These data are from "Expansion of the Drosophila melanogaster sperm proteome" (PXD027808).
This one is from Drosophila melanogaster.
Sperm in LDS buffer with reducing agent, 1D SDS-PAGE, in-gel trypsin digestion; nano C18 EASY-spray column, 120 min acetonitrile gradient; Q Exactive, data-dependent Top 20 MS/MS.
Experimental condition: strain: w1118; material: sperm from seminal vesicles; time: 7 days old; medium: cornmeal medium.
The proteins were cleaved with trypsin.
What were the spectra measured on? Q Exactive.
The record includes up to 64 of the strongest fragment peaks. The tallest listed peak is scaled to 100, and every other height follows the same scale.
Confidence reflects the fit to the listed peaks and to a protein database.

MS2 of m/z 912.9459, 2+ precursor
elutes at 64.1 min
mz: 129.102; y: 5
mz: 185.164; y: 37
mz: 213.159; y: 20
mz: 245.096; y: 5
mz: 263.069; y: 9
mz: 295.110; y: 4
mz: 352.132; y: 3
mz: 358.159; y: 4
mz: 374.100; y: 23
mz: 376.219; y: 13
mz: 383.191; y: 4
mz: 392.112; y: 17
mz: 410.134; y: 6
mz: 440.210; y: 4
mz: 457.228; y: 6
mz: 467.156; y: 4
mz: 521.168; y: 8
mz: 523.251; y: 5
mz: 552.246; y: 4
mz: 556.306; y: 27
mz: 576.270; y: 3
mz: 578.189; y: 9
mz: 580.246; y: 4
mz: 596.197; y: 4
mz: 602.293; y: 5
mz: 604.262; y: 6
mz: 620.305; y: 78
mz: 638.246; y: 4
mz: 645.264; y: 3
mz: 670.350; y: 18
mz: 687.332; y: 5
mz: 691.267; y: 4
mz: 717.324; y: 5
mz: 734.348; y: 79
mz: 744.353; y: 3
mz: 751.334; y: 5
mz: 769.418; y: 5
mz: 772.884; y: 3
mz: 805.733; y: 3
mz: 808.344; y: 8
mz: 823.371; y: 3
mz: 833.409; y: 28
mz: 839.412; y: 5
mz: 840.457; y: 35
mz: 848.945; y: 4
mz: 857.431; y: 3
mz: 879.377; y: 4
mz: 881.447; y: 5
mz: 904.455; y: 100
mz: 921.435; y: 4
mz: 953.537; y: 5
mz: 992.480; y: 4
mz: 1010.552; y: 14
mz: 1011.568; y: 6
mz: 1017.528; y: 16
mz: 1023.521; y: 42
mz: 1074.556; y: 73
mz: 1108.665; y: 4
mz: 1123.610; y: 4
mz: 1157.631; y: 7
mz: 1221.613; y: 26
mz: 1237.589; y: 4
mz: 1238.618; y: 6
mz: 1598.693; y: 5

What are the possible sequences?
* VIEDM(ox)FGIAVNPM(ox)TQK [very strong]

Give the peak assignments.
y8 904.455
y6 734.348
y5 620.305
y10 1074.556
a2 185.164
y8-CH4SO 840.457
y7 833.409
y5-CH4SO 556.306
y11 1221.613
internal-EDM(ox)-H2O 374.100
b2 213.159
y6-CH4SO 670.350
internal-EDM(ox) 392.112
y9 1017.528
y3 376.219
internal-DM(ox) 263.069
b7 808.344
y11-CH4SO 1157.631
internal-DM(ox)F 410.134
b5 604.262
b4 457.228
y9-CH4SO 953.537
y5-H2O 602.293
y7-CH4SO 769.418
b6 751.334
b6-CH4SO 687.332
y1-H2O 129.102
y4 523.251
y6-NH3 717.324
internal-PM(ox) 245.096
b9 992.480
internal-IED 358.159
internal-M(ox)F 295.110
internal-DM(ox)FG 467.156
b8 921.435
b8-CH4SO 857.431
b7-CH4SO 744.353
a5 576.270
internal-M(ox)FG 352.132

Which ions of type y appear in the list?
y3, y4, y5, y6, y7, y8, y9, y10 and y11.

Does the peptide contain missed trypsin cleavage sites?
No.

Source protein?
Aldose 1-epimerase (Galml1, Q8MR63), residues 4 to 19.